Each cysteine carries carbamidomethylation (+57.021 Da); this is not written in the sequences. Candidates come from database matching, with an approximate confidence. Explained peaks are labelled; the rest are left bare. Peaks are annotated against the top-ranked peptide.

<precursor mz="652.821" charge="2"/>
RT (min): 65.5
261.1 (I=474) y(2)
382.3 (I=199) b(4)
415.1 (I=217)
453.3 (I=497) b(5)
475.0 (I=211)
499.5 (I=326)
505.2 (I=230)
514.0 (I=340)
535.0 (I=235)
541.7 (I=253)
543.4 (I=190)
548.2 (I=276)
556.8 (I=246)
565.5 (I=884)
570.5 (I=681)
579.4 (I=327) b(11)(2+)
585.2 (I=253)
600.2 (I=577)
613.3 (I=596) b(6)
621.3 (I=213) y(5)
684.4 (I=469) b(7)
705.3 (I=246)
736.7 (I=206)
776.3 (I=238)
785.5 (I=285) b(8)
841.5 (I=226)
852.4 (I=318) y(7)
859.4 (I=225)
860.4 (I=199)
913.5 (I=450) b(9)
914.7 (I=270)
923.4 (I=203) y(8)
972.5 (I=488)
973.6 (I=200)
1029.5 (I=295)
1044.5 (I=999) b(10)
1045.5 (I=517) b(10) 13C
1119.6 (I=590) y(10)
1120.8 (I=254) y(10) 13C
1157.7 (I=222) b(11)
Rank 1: GKPVACATQMLE 99%
Mods: only the fixed ones | Calculated monoisotopic mass: 1303.6264 Da | Protein match: Pyruvate kinase (pyk1, Q10208) | Position in protein: 298-309 | Taxon: Schizosaccharomyces pombe | Cleavage: one end was not made by the enzyme | Residues the ladder does not order: G1-K2, P3-V4

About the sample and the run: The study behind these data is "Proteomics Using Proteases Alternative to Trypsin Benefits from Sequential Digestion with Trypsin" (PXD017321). The origin of the sample is Schizosaccharomyces pombe OY26. Setup: LTQ Orbitrap Elite, CID. The fragment scans are low resolution (about ±0.5 m/z).